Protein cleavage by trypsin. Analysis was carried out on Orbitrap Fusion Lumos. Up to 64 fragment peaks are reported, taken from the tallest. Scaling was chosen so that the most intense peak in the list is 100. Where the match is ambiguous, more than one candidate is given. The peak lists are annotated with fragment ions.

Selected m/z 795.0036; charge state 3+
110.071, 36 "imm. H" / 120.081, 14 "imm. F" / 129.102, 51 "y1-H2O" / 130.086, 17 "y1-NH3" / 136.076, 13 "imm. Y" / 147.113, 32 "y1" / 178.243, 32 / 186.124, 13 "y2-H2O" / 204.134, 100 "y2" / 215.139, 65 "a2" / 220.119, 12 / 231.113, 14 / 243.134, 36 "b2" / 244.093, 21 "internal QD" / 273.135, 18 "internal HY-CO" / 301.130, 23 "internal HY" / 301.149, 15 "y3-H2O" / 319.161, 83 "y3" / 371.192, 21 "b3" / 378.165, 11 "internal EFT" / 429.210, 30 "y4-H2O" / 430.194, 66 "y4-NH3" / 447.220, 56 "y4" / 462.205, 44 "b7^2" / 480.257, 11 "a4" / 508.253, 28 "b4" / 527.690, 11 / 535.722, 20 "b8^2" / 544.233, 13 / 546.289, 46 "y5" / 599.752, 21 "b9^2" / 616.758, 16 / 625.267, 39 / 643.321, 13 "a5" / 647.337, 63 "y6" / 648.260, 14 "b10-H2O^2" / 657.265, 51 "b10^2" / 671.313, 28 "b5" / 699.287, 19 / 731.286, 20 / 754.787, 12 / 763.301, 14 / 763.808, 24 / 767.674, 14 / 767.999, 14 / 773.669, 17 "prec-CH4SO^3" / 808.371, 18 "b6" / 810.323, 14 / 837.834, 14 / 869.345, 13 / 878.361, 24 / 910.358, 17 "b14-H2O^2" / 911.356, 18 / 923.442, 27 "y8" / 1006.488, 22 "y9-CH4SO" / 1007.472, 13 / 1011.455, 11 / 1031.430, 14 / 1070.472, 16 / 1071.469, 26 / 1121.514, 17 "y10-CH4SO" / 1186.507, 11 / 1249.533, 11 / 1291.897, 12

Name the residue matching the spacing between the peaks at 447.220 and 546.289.
The match is valine (V): gap 99.069, residue mass 99.068.

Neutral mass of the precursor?
Evaluating 3 × (m/z − 1.00728) gives 2381.989 Da.

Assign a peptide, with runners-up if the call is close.
LEQHYHDM(+15.99)QDM(+15.99)EFTVQDGK
Confidence: confident
Lower-ranked matches: nothing close